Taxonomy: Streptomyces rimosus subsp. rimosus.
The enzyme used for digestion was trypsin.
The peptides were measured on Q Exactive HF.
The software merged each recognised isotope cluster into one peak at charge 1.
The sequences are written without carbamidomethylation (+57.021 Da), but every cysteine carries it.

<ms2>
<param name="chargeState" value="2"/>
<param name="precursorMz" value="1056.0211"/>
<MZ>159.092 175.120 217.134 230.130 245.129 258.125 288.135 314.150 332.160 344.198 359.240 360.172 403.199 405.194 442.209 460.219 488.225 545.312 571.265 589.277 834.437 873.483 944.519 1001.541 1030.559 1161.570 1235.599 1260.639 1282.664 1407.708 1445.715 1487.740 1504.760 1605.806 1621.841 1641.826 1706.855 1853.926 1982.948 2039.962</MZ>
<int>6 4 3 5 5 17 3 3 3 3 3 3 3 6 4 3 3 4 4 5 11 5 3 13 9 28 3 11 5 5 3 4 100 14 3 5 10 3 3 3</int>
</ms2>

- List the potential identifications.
  - WAFTTPFVCGATNLGEALR, probability 0.99

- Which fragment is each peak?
  immonium W: 159.09
y1: 175.12
internal PF-CO: 217.13
a2: 230.13
internal PF: 245.13
b2: 258.13
internal PFV: 344.20
y3: 359.24
b3: 405.19
b4-H2O: 488.23
b5-H2O: 589.28
y8: 873.48
y9: 944.52
y10: 1001.54
y11: 1161.57
y12: 1260.64
y13: 1407.71
y14-NH3: 1487.74
y14: 1504.76
y15: 1605.81
y16: 1706.86
y17: 1853.93